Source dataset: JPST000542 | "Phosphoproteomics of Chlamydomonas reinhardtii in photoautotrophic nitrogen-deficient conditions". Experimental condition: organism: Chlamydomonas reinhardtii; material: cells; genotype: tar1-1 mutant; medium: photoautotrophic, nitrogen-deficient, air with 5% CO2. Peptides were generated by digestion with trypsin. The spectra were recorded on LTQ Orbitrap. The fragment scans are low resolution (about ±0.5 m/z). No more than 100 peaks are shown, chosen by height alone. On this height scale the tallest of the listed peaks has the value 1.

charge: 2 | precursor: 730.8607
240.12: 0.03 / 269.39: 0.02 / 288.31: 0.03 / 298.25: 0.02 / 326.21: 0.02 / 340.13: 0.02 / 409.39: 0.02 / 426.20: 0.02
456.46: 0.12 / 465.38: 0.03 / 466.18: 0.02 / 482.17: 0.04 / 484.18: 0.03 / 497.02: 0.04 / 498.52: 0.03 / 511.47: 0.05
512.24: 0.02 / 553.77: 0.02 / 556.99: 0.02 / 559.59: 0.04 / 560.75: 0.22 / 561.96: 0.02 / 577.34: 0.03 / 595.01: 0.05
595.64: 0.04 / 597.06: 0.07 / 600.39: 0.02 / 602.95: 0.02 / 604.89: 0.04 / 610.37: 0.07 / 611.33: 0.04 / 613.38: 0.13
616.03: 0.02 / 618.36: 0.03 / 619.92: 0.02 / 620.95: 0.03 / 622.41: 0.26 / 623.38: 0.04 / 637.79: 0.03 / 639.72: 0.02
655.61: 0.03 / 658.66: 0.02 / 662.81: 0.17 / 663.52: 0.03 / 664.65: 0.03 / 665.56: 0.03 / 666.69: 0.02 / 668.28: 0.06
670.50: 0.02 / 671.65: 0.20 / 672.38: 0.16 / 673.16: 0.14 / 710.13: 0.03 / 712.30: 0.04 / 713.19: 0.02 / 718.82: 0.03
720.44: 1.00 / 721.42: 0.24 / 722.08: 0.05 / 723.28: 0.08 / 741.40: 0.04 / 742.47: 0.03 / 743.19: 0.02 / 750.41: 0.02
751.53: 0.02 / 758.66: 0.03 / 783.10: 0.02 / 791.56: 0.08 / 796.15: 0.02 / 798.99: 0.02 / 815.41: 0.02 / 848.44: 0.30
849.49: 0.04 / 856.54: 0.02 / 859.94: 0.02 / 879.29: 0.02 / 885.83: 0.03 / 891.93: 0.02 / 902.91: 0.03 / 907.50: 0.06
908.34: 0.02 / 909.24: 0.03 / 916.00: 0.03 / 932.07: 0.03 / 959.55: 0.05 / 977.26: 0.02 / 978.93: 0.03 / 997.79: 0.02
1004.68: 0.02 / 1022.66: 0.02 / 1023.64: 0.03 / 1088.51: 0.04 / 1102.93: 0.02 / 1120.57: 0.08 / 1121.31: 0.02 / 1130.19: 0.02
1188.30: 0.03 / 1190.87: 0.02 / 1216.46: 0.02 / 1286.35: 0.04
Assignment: LLEQEGAPS[Phospho]PAIR
Match confidence: almost certain, 99%
PTMs: phosphorylation on S9 | Molecular formula: C60H102N17O23P | Calculated mass: 1459.7072 Da | Backbone bonds with an ion: 5 of 12 | Neutral mass: 1459.707 Da | Stretches of unproven order: L1-E5, P8-S9, P10-A11, I12-R13
Fragment annotation: y2 at 288.31; y4 at 456.46; b5 at 613.38; y6-H3PO4 at 622.41; b6 at 670.50; y6 at 720.44; y6 M+1 at 721.42; b7-H2O at 723.28; b7 at 741.40; y8-H3PO4 at 750.41; y7 at 791.56; y8 at 848.44; y8 M+1 at 849.49; b9-H3PO4 at 907.50; b9-H3PO4 M+1 at 908.34; y9-H2O at 959.55; b10-H3PO4 at 1004.68; y10-NH3 at 1088.51